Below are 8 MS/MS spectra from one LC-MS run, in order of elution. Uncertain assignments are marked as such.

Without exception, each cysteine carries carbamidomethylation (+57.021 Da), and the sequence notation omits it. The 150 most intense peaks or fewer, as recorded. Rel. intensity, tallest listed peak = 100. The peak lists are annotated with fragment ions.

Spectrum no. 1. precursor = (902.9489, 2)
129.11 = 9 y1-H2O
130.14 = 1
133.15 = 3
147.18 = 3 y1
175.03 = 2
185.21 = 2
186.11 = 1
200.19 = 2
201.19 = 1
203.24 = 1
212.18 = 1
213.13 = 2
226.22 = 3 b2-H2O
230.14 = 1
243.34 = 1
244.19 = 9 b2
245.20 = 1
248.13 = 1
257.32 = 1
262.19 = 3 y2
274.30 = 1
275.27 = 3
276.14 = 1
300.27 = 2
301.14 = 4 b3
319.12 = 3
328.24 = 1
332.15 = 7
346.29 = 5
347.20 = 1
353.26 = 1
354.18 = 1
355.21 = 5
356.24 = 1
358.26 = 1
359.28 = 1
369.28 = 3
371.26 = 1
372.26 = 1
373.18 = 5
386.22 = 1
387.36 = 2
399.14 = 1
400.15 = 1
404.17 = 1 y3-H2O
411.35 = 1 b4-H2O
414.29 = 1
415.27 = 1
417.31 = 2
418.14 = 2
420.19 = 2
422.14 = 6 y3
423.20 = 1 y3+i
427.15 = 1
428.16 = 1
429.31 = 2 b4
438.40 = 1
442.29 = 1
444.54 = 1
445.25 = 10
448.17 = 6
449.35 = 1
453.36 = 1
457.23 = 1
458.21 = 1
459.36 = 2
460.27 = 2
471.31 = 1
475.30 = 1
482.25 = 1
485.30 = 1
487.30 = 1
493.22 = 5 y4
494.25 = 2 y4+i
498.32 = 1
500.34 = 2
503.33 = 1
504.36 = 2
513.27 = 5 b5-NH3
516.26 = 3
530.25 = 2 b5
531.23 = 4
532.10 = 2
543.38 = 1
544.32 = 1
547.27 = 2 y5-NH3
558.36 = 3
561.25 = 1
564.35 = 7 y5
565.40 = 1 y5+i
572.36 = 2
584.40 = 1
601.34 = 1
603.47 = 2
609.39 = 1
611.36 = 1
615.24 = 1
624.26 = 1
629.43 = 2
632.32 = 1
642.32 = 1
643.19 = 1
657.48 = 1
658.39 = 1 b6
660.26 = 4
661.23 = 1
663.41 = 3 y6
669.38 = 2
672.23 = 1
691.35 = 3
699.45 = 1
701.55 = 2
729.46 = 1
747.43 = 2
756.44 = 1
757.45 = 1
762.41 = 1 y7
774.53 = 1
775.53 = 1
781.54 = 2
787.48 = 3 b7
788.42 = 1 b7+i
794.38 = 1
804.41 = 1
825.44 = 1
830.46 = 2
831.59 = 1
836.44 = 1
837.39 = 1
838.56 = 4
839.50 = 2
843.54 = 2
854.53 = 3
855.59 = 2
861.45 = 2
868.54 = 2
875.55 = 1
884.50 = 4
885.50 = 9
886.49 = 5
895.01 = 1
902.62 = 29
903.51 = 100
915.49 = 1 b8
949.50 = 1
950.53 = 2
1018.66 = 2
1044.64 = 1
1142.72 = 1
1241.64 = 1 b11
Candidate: KN(+0.98)GKTQEQQVVAACDK (prob. 85%)
PTMs: deamidation on N2
Molecular formula: C73H125N23O28S
Order not fixed by the main ion series: K1-N2

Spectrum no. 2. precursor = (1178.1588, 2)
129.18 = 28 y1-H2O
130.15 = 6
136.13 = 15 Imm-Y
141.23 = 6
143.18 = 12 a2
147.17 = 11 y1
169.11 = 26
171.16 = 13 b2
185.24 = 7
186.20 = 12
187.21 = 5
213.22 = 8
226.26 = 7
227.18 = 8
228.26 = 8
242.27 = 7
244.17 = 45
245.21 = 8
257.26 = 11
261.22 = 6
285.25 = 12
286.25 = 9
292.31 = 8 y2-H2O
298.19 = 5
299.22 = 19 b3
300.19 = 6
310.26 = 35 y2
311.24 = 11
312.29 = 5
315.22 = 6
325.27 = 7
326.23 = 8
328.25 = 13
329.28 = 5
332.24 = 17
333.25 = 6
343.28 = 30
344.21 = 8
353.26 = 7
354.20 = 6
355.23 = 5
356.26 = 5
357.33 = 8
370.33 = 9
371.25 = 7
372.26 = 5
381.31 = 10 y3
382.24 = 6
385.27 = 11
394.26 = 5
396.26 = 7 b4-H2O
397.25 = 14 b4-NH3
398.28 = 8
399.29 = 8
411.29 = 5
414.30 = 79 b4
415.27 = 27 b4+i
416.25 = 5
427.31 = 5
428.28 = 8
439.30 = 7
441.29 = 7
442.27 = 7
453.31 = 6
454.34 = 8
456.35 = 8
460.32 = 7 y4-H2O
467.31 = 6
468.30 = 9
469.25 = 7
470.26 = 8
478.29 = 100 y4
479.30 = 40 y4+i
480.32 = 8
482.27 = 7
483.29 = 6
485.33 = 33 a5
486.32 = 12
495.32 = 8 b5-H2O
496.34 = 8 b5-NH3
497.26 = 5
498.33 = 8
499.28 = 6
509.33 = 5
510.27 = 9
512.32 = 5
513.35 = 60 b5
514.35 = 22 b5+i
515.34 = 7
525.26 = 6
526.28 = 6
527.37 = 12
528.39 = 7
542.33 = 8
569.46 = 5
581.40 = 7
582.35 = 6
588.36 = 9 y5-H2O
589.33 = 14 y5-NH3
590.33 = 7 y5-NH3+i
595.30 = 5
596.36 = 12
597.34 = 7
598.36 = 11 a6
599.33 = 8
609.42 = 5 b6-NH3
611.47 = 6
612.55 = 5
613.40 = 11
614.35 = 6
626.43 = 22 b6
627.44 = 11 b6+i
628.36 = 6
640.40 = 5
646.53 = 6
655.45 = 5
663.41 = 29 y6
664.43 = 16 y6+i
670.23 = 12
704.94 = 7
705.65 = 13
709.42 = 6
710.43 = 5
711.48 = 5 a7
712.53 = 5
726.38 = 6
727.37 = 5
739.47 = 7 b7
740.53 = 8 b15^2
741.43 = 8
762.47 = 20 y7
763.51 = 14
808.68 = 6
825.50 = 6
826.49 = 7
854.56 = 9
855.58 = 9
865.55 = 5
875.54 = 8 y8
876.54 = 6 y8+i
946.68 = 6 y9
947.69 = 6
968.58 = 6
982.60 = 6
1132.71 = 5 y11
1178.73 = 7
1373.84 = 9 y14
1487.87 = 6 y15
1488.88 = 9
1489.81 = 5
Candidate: AVQDVILKNGALN(+0.98)AAIVGQPAYK selected as M+1 (prob. 45%); AVQDVILKN(+0.98)GALNAAIVGQPAYK selected as M+1 (prob. 45%)

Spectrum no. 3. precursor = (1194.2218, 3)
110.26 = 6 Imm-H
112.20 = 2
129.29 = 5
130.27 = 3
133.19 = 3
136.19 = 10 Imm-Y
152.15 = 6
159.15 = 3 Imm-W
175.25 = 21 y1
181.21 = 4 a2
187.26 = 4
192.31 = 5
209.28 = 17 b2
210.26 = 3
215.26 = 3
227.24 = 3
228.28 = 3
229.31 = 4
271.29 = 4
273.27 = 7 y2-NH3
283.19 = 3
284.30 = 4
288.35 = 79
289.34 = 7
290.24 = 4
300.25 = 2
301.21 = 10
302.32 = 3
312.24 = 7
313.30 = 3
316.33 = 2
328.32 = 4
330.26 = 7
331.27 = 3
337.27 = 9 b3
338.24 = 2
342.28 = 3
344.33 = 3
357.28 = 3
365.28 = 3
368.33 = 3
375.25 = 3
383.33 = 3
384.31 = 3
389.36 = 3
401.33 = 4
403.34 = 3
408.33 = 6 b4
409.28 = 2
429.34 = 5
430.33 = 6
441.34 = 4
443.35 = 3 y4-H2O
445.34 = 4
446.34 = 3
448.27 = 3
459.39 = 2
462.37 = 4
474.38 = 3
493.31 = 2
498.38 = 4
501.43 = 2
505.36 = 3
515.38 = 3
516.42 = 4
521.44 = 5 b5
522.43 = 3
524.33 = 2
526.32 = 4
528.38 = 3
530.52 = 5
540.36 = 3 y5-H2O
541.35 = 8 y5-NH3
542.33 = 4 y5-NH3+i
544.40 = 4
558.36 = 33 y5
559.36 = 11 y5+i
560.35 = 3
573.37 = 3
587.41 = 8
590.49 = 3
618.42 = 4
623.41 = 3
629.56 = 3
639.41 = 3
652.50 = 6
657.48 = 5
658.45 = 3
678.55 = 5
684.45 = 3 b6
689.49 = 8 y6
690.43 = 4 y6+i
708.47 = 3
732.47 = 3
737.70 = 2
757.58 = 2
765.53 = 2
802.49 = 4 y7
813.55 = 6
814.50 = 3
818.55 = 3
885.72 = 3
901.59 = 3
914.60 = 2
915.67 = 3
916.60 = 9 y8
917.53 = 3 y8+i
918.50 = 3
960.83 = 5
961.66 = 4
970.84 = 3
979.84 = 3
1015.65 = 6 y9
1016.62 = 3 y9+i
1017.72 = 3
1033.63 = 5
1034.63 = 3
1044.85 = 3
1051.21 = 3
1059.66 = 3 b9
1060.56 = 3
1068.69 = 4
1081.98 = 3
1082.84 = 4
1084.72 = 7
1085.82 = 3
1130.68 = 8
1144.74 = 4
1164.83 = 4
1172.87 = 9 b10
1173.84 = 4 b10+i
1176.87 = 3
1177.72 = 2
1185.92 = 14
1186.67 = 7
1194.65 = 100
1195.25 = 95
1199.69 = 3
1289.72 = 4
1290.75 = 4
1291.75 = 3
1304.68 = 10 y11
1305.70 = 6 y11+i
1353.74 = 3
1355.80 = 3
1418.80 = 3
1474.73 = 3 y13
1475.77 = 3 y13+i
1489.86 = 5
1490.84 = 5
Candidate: AHQALYTHHLLESTDSDWGICEVNLMPGNDR selected as M+1 (prob. 99%)
PTMs: only the fixed ones
Molecular formula: C153H231N45O51S2
Order not fixed by the main ion series: A1-H2, T7-H9, L11-W18, G19-I20, C21-E22, P27-D30

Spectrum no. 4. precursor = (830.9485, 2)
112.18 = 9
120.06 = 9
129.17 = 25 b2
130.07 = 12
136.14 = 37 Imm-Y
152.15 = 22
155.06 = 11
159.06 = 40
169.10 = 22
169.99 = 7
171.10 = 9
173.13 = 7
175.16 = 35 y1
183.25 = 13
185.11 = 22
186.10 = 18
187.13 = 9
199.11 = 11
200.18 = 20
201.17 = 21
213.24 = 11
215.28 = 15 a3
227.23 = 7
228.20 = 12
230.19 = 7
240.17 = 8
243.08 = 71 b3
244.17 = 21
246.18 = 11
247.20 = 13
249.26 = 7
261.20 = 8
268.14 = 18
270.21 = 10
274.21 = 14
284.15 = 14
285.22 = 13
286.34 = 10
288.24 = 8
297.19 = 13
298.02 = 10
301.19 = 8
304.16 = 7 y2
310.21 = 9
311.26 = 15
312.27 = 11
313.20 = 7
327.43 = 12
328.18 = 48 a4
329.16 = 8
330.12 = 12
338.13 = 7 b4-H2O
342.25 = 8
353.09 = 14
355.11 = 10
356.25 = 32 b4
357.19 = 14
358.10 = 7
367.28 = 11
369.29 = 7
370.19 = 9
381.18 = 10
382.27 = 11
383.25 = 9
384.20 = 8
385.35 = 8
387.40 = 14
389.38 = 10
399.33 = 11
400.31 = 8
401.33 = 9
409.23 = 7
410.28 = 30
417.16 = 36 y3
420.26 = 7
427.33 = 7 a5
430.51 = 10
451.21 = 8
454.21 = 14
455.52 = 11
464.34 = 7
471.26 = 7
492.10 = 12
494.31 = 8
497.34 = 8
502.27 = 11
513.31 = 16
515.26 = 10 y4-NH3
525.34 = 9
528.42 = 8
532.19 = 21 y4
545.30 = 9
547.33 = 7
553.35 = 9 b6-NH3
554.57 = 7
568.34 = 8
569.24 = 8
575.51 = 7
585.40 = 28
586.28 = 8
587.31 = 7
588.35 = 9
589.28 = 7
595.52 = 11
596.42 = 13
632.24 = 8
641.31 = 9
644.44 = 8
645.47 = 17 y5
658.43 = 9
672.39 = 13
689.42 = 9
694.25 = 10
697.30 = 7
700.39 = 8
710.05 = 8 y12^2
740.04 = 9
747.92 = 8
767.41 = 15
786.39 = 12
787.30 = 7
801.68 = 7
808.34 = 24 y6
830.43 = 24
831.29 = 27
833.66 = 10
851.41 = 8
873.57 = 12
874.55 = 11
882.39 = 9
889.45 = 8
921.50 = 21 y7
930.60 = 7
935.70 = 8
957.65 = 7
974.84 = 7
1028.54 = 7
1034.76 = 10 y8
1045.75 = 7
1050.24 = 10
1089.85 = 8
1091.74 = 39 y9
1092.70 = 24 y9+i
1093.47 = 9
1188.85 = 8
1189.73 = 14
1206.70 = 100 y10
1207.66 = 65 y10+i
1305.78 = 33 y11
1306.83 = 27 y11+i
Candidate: GANLVN(+0.98)GLLYIDLER (prob. 98%)
PTMs: deamidation on N6
Molecular formula: C74H121N19O24
Order not fixed by the main ion series: G1-A2

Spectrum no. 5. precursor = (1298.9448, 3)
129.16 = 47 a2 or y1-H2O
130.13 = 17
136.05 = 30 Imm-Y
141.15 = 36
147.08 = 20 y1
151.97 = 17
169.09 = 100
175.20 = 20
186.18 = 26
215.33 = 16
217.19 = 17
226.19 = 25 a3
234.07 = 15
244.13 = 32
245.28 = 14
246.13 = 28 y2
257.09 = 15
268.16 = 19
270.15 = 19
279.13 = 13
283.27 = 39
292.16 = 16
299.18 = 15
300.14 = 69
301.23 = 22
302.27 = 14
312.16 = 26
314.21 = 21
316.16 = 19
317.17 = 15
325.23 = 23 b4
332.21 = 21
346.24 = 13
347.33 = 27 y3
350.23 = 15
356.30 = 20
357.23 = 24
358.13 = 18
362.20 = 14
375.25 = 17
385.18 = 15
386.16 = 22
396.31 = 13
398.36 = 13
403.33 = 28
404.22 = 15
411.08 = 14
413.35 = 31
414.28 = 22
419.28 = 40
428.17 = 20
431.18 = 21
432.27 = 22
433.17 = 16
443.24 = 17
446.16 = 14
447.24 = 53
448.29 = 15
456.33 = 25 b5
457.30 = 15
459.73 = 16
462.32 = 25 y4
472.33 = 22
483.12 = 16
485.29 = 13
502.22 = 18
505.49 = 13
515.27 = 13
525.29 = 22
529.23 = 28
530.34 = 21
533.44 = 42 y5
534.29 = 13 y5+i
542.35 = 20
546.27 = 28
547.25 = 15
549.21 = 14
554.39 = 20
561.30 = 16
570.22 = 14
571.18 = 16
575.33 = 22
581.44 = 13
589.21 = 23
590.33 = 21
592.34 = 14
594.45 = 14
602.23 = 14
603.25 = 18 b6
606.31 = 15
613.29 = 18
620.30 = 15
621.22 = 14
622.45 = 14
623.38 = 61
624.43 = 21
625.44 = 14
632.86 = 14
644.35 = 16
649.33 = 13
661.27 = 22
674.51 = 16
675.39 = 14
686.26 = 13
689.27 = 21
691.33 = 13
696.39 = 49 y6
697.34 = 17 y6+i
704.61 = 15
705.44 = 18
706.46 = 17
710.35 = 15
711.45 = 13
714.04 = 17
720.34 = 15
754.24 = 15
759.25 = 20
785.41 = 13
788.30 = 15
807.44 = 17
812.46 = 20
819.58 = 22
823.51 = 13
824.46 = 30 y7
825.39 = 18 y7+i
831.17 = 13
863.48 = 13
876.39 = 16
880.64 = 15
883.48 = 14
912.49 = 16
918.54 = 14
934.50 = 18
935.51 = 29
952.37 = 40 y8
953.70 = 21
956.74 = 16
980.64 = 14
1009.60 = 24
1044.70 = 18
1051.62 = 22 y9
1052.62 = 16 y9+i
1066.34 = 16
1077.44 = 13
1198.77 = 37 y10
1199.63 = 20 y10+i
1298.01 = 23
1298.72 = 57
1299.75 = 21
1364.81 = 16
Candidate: GVPAMFVN(+0.98)GKYQLNPQGMDTSNMDVFVQQYADTVK selected as M+1 (prob. 55%); GVPAMFVNGKYQLN(+0.98)PQGMDTSNMDVFVQQYADTVK selected as M+1 (prob. 15%); GVPAMFVNGKYQLNPQGMDTSN(+0.98)MDVFVQQYADTVK selected as M+1 (prob. 10%)

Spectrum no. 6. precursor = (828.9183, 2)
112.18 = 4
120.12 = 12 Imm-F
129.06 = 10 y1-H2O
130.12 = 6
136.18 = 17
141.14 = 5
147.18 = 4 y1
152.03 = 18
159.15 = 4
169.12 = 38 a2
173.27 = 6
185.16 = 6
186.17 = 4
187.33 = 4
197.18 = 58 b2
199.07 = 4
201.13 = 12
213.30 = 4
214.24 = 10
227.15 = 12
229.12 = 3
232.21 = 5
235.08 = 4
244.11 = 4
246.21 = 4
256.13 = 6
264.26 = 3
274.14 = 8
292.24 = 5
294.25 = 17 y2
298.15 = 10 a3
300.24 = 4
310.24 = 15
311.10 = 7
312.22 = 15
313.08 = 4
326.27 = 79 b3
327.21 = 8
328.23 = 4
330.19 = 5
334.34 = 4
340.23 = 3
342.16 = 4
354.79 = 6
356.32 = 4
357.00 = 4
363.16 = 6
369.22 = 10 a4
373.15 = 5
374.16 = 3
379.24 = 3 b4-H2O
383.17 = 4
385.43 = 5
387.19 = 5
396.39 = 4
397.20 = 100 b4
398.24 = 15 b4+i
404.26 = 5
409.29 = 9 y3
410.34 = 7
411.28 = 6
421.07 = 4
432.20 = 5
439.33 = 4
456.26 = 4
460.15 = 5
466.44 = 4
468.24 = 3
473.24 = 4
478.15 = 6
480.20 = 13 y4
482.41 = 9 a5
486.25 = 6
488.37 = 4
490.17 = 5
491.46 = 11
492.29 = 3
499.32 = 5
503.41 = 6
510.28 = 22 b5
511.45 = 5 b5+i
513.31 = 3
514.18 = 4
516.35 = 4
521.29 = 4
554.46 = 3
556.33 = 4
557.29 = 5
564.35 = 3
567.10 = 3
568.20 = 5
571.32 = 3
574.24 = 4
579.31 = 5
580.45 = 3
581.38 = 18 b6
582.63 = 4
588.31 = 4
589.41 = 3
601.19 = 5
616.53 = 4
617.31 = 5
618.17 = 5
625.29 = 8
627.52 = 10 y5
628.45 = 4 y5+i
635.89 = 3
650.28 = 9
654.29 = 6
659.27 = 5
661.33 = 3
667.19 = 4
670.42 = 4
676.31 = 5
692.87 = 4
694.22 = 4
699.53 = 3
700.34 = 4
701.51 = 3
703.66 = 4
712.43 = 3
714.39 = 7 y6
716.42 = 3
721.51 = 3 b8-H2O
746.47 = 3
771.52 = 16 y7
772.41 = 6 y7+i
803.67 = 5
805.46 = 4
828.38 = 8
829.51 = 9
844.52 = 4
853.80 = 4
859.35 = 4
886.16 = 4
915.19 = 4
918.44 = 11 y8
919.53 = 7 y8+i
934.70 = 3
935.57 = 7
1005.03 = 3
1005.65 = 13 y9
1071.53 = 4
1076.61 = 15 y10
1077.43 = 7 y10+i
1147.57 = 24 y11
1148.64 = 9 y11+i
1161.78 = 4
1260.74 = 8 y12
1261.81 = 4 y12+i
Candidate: (+26.02)-VAEAIAASFGSFADFK (prob. 90%)
PTMs: an acetaldehyde adduct on the N-terminus
Order not fixed by the main ion series: V1-A2

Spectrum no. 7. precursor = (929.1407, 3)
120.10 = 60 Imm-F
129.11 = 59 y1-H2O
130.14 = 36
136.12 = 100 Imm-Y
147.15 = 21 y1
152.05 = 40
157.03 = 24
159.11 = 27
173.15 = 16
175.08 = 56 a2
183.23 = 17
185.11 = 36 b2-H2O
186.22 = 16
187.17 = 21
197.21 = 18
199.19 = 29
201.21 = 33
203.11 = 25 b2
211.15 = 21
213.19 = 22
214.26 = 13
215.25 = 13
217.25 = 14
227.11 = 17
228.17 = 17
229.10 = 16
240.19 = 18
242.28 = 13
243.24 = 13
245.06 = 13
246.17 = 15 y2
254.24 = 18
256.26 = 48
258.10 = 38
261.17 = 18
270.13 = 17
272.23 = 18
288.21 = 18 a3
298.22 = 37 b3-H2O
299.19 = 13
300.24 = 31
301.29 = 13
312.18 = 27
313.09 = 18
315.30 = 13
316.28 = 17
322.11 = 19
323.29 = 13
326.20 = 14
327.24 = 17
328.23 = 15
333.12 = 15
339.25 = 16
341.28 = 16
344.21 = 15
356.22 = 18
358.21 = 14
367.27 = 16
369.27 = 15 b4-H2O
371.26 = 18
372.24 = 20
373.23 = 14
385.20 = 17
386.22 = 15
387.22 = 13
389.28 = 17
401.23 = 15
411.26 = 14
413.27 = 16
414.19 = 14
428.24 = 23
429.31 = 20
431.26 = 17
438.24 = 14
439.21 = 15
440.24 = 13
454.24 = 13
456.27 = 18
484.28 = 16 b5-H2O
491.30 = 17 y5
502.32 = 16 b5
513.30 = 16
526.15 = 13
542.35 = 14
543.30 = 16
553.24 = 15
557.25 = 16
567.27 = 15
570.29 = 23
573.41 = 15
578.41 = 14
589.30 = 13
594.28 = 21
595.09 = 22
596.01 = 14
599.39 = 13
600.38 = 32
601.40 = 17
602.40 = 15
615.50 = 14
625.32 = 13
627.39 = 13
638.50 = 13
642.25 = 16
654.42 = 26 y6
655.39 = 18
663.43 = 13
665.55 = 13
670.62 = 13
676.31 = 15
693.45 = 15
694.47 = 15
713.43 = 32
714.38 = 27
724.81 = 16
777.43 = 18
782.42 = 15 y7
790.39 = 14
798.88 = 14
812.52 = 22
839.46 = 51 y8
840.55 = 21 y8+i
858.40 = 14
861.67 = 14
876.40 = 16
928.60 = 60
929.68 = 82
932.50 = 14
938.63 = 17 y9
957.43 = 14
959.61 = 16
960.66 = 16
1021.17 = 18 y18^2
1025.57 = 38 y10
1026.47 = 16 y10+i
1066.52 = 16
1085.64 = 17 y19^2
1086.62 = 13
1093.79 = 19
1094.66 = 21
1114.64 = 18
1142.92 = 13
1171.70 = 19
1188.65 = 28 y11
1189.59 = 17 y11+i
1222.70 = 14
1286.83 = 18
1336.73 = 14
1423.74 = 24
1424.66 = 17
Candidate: TTIADIEKGLEDFYYSVGKYSASVK selected as M+1 (prob. 99%)
PTMs: none
Molecular formula: C127H194N28O42
Order not fixed by the main ion series: I3-D5, K8-Y14, S21-S23

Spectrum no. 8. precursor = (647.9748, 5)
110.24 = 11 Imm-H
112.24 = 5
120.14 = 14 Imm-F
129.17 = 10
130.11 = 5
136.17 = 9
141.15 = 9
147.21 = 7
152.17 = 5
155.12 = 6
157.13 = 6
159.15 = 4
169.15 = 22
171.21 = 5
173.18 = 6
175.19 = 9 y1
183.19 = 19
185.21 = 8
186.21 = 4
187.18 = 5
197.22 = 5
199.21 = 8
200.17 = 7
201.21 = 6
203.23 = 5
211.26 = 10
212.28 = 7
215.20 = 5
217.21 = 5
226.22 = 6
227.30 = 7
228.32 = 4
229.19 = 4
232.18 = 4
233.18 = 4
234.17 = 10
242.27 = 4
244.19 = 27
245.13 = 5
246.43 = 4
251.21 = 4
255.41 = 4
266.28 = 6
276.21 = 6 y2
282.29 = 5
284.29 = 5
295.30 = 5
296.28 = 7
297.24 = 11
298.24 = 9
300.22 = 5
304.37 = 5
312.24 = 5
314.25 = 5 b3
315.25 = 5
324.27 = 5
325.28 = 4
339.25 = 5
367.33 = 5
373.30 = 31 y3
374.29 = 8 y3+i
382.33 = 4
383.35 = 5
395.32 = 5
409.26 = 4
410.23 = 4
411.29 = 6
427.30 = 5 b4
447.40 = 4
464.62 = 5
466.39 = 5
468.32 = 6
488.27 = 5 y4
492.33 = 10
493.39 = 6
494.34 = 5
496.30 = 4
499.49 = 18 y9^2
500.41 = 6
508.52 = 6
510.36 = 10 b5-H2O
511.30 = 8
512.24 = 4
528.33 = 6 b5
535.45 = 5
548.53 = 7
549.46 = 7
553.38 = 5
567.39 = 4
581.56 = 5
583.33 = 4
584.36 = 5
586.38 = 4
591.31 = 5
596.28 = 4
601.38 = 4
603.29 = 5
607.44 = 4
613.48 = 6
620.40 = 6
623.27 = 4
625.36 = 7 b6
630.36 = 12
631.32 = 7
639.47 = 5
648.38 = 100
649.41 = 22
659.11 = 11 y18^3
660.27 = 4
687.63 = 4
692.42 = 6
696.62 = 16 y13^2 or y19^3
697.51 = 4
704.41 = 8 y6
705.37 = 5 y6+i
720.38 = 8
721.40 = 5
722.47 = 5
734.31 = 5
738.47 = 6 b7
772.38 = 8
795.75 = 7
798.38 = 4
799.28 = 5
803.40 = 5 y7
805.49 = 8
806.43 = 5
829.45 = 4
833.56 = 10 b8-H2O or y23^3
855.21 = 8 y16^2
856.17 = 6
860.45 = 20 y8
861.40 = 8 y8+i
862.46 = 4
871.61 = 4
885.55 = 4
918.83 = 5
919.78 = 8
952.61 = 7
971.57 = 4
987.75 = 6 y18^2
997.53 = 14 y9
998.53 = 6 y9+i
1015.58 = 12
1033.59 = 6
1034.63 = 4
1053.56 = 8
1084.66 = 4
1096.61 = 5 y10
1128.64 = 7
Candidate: QANLTPLLAILLHKLGFPVVVHGVSEDPTR selected as M+1 (prob. 99%)
PTMs: none
Molecular formula: C149H244N40O40
Order not fixed by the main ion series: Q1-N3, L8-L12, H13-K14, L15-V20, S25-E26

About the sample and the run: Organism of origin: Escherichia coli. Experimental condition: material: cell pellet; medium: Mueller-Hinton II broth; time: overnight culture. Protein digestion was performed with trypsin. How were the spectra acquired? On Orbitrap Fusion Lumos, using HCD. MS2 resolution: low (0.5 m/z tolerance).